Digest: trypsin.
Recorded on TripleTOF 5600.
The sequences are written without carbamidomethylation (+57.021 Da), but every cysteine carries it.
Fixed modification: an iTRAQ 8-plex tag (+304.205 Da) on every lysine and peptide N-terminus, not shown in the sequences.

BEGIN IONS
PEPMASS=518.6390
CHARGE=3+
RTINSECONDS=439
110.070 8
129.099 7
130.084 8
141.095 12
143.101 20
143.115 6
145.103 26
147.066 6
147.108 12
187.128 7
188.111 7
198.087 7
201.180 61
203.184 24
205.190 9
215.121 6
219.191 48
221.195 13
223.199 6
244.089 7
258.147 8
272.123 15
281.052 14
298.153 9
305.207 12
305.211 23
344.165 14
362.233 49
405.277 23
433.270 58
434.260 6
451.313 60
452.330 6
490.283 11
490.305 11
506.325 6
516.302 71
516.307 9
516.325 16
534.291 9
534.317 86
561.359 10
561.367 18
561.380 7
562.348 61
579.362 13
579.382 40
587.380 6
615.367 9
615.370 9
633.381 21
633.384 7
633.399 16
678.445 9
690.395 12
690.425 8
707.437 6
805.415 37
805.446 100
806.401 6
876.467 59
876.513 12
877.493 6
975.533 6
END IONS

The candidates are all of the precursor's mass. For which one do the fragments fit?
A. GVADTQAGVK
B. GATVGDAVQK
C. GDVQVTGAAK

(B)
A count of matched b and y ions gives 4 for A, 10 for B and 2 for C.

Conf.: confident, 99%
Peaks accounted for:
258.15 TVG internal
272.12 VGD internal
305.21 intact tag
362.23 b1
405.28 a2
433.27 b2
451.31 y1
506.33 a3
516.31 b3-H2O
534.32 b3
561.37 y2-H2O
562.35 y2-NH3
579.38 y2
615.37 b4-H2O
633.38 b4
678.45 y3
805.45 b6
876.47 b7
975.53 b8